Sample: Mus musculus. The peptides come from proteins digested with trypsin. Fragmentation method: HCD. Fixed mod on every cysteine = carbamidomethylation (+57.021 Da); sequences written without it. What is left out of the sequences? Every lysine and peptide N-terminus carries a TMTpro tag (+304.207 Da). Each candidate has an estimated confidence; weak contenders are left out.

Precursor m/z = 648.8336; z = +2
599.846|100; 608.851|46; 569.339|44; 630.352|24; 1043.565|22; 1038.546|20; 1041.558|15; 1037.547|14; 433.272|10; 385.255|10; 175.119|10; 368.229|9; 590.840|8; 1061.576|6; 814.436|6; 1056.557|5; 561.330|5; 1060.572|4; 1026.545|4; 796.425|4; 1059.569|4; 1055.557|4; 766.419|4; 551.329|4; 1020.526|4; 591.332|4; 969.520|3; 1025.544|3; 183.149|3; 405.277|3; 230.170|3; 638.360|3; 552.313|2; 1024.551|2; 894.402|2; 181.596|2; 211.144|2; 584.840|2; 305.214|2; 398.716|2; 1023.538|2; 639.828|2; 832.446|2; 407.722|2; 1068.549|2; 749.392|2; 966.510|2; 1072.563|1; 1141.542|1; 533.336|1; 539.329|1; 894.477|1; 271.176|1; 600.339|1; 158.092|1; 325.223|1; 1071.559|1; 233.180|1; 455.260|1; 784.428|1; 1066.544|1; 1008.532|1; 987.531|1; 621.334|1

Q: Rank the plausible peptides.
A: QQS[Phospho]PSPIR
Estimated confidence: high

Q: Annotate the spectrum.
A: 175.119 [y1] | 385.255 [y3] | 569.339 [y5] | 433.272 [b1] | 561.330 [b2] | 158.092 [y1-NH3] | 271.176 [y2-NH3] | 368.229 [y3-NH3] | 455.260 [y4-NH3] | 551.329 [y5-H2O] | 552.313 [y5-NH3] | 638.360 [y6-H3PO4] | 766.419 [y7-H3PO4] | 630.352 [b3-H3PO4] | 814.436 [b5-H3PO4] | 894.402 [b5-H2O] | 405.277 [a1] | 533.336 [a2] | 599.846 [precursor-H3PO4 2+] | 639.828 [precursor-H2O 2+] | 183.149 [int. PI-CO] | 211.144 [int. PI] | 305.214 [whole tag]

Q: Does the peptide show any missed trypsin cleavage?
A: There are none.